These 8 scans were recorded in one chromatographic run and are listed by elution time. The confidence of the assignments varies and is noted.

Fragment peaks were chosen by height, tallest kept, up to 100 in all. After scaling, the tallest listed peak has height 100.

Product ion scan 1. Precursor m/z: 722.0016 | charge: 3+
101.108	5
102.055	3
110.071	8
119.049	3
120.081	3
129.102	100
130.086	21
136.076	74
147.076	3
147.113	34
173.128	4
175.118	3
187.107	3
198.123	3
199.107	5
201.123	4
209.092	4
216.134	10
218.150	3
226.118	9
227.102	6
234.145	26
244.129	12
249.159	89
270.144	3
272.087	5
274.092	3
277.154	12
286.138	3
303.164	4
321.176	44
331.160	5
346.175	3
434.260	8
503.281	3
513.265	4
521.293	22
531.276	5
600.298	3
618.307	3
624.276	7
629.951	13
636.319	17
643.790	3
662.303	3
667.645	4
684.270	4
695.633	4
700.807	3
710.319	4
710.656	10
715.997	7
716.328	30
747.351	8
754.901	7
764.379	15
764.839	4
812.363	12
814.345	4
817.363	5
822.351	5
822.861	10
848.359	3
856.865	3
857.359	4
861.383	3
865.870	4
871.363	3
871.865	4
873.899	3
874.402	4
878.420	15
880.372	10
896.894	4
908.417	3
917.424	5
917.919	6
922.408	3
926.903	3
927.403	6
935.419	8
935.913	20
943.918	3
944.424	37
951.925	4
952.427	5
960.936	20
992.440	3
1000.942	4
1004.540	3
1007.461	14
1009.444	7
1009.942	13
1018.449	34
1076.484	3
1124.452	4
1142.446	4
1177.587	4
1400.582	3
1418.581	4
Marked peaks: 147.113 -> y1 | 234.145 -> y2 | 321.176 -> y3 | 434.260 -> y4 | 521.293 -> y5 | 636.319 -> y6 | 764.379 -> y7 | 817.363 -> y14++ | 531.276 -> b5 | 700.807 -> b12++ | 764.839 -> b13++ | 822.351 -> b14++ | 865.870 -> b15++ | 922.408 -> b16++ | 1009.444 -> b18++ | 129.102 -> y1-H2O | 130.086 -> y1-NH3 | 216.134 -> y2-H2O | 303.164 -> y3-H2O | 503.281 -> y5-H2O | 618.307 -> y6-H2O | 747.351 -> y7-NH3 | 513.265 -> b5-H2O | 1007.461 -> b9-H2O | 856.865 -> b15-H2O++ | 857.359 -> b15-NH3++ | 1000.942 -> b18-NH3++ | 715.997 -> precursor-H2O+++ | 716.328 -> precursor-NH3+++ | 101.108 -> immonium K | 110.071 -> immonium H | 1009.942 -> b18++ iso1
Potential peptides:
- DTSKVM(+15.99)N(-17.03)HIC(+57.02)SKQDSISSK | 35%
- other | 65%

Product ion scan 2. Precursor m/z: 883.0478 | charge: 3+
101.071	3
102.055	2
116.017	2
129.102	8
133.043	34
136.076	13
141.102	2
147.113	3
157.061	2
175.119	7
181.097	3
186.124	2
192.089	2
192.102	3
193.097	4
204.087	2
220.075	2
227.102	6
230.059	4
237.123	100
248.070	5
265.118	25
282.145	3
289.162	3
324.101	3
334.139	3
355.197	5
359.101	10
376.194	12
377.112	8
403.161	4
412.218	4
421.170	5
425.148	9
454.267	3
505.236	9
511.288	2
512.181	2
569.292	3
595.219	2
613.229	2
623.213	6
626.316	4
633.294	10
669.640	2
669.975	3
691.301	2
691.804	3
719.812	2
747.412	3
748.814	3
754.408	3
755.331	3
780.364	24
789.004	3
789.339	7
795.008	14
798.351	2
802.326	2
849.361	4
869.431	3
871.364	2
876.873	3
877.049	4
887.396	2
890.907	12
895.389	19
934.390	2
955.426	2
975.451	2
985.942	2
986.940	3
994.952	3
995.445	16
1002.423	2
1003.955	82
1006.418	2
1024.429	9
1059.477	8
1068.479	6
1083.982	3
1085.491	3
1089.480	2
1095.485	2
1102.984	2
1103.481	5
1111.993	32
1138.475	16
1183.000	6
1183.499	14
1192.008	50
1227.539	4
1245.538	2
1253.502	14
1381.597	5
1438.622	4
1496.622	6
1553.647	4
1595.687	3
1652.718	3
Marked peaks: 175.119 -> y1 | 289.162 -> y2 | 376.194 -> y3 | 505.236 -> y4 | 633.294 -> y5 | 780.364 -> y6 | 895.389 -> y7 | 1024.429 -> y8 | 1138.475 -> y9 | 1253.502 -> y10 | 1381.597 -> y11 | 691.301 -> y11++ | 1496.622 -> y12 | 748.814 -> y12++ | 1595.687 -> y13 | 798.351 -> y13++ | 890.907 -> y14++ | 955.426 -> y15++ | 1003.955 -> y16++ | 1068.479 -> y17++ | 1111.993 -> y18++ | 1192.008 -> y19++ | 795.008 -> y19+++ | 849.361 -> y20+++ | 265.118 -> b2 | 425.148 -> b3 | 512.181 -> b4 | 755.331 -> b12++ | 876.873 -> b14++ | 934.390 -> b15++ | 1006.418 -> y8-H2O | 789.339 -> y13-H2O++ | 994.952 -> y16-H2O++ | 995.445 -> y16-NH3++ | 1059.477 -> y17-H2O++ | 1102.984 -> y18-H2O++ | 1103.481 -> y18-NH3++ | 1183.000 -> y19-H2O++ | 1183.499 -> y19-NH3++ | 623.213 -> b5-H2O | 237.123 -> a2 | 877.049 -> precursor-H2O+++ | 220.075 -> internal C(+57.02)S-CO | 227.102 -> internal EP | 230.059 -> internal C(+57.02)S-H2O | 248.070 -> internal C(+57.02)S | 324.101 -> internal YC(+57.02) | 359.101 -> internal C(+57.02)SE-H2O | 377.112 -> internal C(+57.02)SE | 412.218 -> internal PEK(+57.02) | 511.288 -> internal PEK(+57.02)V | 626.316 -> internal PEK(+57.02)VD | 754.408 -> internal PEK(+57.02)VDK | 101.071 -> immonium Q | 102.055 -> immonium E | 133.043 -> immonium C(cam) | 136.076 -> immonium Y | 691.804 -> y11++ iso1
Potential peptides:
- TYC(+57.02)SEPEK(+57.02)VDKDNEDFQESNR | 75%
- other | 25%

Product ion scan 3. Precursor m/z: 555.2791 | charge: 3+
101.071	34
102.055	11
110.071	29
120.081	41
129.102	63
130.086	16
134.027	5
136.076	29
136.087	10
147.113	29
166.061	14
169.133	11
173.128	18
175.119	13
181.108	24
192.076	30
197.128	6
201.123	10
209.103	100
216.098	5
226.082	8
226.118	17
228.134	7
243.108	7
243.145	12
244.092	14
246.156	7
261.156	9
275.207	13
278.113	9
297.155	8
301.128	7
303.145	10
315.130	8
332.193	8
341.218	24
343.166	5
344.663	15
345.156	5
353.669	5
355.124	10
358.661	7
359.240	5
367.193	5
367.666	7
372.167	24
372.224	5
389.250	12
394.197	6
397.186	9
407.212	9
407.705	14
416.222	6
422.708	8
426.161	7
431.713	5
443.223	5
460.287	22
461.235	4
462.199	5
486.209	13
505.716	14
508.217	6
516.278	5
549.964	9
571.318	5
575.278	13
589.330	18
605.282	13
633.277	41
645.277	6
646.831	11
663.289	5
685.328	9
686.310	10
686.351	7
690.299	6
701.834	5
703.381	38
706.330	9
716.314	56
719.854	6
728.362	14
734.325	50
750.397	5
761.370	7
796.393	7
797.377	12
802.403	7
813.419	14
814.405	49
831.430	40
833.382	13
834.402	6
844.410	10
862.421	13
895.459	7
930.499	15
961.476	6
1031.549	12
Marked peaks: no assignments
Potential peptides: no reliable match

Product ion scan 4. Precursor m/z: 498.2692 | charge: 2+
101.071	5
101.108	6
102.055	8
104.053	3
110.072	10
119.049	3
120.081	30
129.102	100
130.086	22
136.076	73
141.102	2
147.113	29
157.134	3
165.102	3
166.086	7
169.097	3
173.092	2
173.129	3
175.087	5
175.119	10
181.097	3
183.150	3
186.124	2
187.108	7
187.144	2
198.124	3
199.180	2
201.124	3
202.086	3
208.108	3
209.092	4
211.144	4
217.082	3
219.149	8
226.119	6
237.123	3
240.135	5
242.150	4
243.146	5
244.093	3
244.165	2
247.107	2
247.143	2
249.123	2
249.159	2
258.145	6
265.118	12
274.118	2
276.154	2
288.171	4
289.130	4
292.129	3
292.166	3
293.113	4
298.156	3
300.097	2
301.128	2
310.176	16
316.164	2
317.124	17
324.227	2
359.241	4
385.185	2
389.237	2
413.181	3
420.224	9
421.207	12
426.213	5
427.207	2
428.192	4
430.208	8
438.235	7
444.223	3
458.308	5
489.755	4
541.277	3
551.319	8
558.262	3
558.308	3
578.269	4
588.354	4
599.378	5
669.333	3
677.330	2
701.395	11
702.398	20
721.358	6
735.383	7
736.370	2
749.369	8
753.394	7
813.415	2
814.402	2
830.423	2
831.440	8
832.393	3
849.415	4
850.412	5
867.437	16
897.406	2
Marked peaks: 147.113 -> y1 | 310.176 -> y2 | 438.235 -> y3 | 551.319 -> y4 | 753.394 -> y5 | 867.437 -> y6 | 243.146 -> b2 | 558.308 -> b4 | 129.102 -> y1-H2O | 130.086 -> y1-NH3 | 292.166 -> y2-H2O | 420.224 -> y3-H2O | 421.207 -> y3-NH3 | 736.370 -> y5-NH3 | 850.412 -> y6-NH3 | 226.119 -> b2-NH3 | 427.207 -> b3-H2O | 428.192 -> b3-NH3 | 541.277 -> b4-NH3 | 669.333 -> b5-NH3 | 832.393 -> b6-NH3 | 101.108 -> a1 | 489.755 -> precursor-NH3++ | 430.208 -> internal NW(+15.99)I | 444.223 -> internal W(+15.99)IQ | 101.071 -> immonium Q | 136.076 -> immonium Y
Potential peptides:
- KNW(+15.99)IQYK | 90%
Modified residues: oxidation on W3
Precursor mass error: +0.2 ppm
Share of listed intensity explained: 51%
Order not fixed by the main ion series: none

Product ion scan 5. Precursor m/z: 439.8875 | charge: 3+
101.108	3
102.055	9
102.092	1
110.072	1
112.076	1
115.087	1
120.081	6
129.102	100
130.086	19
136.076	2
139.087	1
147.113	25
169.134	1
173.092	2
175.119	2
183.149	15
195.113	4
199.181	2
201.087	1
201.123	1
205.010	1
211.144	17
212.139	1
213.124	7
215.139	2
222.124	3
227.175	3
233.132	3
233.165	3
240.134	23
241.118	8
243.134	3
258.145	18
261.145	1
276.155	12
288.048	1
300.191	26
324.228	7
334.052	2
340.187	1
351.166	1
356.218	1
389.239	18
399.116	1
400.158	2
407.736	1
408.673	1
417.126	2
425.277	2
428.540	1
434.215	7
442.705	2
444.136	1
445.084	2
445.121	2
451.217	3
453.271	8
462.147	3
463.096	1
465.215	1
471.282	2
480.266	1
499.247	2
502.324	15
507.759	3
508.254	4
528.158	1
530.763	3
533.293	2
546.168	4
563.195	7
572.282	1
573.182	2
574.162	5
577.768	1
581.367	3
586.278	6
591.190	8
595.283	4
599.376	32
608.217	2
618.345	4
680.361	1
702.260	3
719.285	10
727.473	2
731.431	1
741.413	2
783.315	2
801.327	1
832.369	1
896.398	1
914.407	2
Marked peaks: 147.113 -> y1 | 276.155 -> y2 | 389.239 -> y3 | 599.376 -> y5 | 300.191 -> y5++ | 719.285 -> b6 | 832.369 -> b7 | 129.102 -> y1-H2O | 130.086 -> y1-NH3 | 258.145 -> y2-H2O | 581.367 -> y5-H2O | 702.260 -> b6-NH3 | 434.215 -> precursor-NH3+++ | 324.228 -> internal IPL | 340.187 -> internal PLE | 453.271 -> internal IPLE | 101.108 -> immonium K | 102.055 -> immonium E
Potential peptides:
- MC(+57.02)LEANIPLEK | 25%
- C(+47.98)YEKFPLELK | 10%
- other | 65%
More than one peptide fits the precursor and some of the fragments.

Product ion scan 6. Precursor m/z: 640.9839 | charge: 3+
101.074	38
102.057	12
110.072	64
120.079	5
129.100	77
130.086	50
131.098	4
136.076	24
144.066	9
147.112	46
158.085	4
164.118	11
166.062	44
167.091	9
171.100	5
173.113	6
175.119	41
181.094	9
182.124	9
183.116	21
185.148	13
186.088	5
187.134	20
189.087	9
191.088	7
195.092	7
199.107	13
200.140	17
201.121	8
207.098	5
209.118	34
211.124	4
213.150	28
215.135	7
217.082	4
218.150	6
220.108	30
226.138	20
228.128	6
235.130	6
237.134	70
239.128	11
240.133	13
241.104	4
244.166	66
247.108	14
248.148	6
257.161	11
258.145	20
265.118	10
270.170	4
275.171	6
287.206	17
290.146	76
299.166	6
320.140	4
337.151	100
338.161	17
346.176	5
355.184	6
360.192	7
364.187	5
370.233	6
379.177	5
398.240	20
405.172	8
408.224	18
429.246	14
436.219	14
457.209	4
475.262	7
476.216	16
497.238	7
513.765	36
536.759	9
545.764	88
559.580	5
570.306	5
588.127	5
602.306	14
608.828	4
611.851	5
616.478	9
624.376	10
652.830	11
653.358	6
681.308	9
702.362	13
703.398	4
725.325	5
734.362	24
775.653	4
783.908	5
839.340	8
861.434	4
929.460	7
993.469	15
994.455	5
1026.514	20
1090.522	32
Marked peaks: 147.112 -> y1 | 993.469 -> y8 | 497.238 -> y8++ | 1090.522 -> y9 | 545.764 -> y9++ | 602.306 -> y10++ | 652.830 -> y11++ | 734.362 -> y12++ | 130.086 -> y1-NH3 | 513.765 -> y9-CH4SO++ | 536.759 -> y9-H2O++ | 570.306 -> y10-CH4SO++ | 702.362 -> y12-CH4SO++ | 337.151 -> b3-H2O | 436.219 -> b4-H2O | 102.057 -> a1 | 199.107 -> a2 | 346.176 -> internal VYT-H2O | 364.187 -> internal VYT | 136.076 -> immonium Y
Potential peptides:
- EPQVYTLPPSREEM(+15.99)TK | 35%
- other | 65%

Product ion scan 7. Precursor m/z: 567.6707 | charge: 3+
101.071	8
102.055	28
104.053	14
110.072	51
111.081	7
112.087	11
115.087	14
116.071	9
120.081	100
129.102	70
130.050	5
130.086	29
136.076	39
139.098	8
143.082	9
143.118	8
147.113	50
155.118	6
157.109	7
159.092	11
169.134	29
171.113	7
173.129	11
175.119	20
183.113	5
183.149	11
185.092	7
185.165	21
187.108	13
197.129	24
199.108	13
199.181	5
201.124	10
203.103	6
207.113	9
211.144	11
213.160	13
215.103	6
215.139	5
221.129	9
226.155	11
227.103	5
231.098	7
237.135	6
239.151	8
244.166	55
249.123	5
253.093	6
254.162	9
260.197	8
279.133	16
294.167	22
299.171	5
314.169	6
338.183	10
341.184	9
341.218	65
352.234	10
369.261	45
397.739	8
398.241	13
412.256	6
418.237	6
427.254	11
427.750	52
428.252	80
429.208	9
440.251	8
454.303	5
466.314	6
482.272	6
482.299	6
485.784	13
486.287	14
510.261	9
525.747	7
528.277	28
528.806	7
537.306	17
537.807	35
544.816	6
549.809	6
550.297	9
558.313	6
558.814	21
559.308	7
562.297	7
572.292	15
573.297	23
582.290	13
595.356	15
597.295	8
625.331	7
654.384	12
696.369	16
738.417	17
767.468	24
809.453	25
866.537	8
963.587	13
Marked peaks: 147.113 -> y1 | 244.166 -> y2 | 341.218 -> y3 | 171.113 -> y3++ | 454.303 -> y4 | 654.384 -> y6 | 767.468 -> y7 | 866.537 -> y8 | 963.587 -> y9 | 482.299 -> y9++ | 429.208 -> b3 | 528.277 -> b4 | 625.331 -> b5 | 738.417 -> b6 | 418.237 -> b7++ | 129.102 -> y1-H2O | 130.086 -> y1-NH3 | 226.155 -> y2-H2O | 102.055 -> a1 | 314.169 -> internal IAE | 427.254 -> internal IAEL
Potential peptides:
- EK(+57.02)NVPLPVIAELPPK | 70%
- E(+57.02)KNVPLPVIAELPPK | 5%
- other | 25%
The fragments leave the site open.

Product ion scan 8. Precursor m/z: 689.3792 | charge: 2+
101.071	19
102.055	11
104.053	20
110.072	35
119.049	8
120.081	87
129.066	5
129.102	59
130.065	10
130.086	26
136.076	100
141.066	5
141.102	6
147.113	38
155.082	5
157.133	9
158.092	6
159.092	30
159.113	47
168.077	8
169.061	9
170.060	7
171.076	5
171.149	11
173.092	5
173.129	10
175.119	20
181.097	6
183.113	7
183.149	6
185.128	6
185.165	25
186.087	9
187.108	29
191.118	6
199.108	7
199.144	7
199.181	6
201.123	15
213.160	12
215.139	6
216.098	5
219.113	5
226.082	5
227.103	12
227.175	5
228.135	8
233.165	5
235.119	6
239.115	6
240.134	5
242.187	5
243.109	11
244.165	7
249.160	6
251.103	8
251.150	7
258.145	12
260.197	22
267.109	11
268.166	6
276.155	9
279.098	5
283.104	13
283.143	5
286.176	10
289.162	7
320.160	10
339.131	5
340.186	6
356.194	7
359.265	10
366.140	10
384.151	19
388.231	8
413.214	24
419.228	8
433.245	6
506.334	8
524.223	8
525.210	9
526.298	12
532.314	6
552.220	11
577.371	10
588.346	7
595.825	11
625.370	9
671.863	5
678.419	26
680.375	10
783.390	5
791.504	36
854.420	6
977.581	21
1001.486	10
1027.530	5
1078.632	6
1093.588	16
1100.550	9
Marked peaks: 147.113 -> y1 | 260.197 -> y2 | 359.265 -> y3 | 506.334 -> y4 | 577.371 -> y5 | 678.419 -> y6 | 791.504 -> y7 | 977.581 -> y8 | 1078.632 -> y9 | 186.087 -> b2 | 129.102 -> y1-H2O | 130.086 -> y1-NH3 | 242.187 -> y2-H2O | 168.077 -> b2-H2O | 169.061 -> b2-NH3 | 283.104 -> b3-NH3 | 384.151 -> b4-NH3 | 854.420 -> b8-H2O | 1001.486 -> b9-H2O | 1100.550 -> b10-H2O | 101.071 -> a1 | 158.092 -> a2 | 680.375 -> precursor-H2O++ | 268.166 -> internal LTA-H2O | 286.176 -> internal LTA | 320.160 -> internal TAF | 419.228 -> internal TAFV | 433.245 -> internal LTAF | 120.081 -> immonium F | 159.092 -> immonium W
Potential peptides:
- QGNTWLTAFVLK | 99%
Modified residues: none
Precursor mass error: -1.0 ppm
Share of listed intensity explained: 41%
Order not fixed by the main ion series: Q1-G2

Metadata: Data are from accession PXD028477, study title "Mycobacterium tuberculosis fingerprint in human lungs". The study covers Homo sapiens and Mycobacterium tuberculosis H37Rv. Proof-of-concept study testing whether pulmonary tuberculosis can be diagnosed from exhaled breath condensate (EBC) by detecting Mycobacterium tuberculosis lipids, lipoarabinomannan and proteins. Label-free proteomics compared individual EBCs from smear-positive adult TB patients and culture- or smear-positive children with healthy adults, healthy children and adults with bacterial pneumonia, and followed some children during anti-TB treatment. Recorded for this sample: material: exhaled breath condensate; extract: total protein, trypsin digest. enzyme=trypsin. The mass spectrometer used for acquisition was Q Exactive HF-X.